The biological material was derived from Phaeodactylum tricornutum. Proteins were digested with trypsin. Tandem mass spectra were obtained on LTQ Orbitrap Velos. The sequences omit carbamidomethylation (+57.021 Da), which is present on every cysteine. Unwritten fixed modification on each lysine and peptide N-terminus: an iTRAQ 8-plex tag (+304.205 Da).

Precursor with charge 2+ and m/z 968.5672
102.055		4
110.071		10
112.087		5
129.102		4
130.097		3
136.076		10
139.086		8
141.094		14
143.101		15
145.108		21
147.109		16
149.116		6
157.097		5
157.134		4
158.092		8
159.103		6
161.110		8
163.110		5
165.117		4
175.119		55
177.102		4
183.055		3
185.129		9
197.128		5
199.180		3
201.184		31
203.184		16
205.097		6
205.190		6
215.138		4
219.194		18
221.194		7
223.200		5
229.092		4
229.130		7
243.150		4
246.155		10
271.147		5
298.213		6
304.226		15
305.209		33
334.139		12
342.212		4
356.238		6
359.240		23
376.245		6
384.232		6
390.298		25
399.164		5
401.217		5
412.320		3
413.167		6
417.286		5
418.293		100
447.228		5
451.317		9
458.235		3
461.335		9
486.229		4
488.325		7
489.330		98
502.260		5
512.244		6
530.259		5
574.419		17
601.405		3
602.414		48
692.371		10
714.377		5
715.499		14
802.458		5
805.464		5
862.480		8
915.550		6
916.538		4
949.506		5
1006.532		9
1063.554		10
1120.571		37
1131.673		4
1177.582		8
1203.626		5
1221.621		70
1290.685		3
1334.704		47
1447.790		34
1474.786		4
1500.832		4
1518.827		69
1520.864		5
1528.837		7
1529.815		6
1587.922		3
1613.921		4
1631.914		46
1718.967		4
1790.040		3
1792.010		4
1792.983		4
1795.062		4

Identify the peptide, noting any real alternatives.
IALITGGGSGIGFEIAR
Chance of being right: 0.99

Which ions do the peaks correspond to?
102.055 [imm(E)], 112.087 [imm(R-17)], 157.134 [internal AL-28], 158.092 [y1-17], 175.119 [y1], 177.102 [internal GF-28], 185.129 [internal AL], 197.128 [internal IT-18], 205.097 [internal GF], 215.138 [internal IT], 229.130 [y2-17], 246.155 [y2], 298.213 [internal ALI], 334.139 [internal GFE], 342.212 [y3-17], 359.240 [y3], 390.298 [a1], 418.293 [b1], 461.335 [a2], 489.330 [b2], 574.419 [a3], 602.414 [b3], 692.371 [y6], 715.499 [b4], 805.464 [y7], 862.480 [y8], 949.506 [y9], 1006.532 [y10], 1063.554 [y11], 1120.571 [y12], 1131.673 [b10], 1203.626 [y13-18], 1221.621 [y13], 1334.704 [y14], 1447.790 [y15], 1500.832 [y16-18], 1518.827 [y16]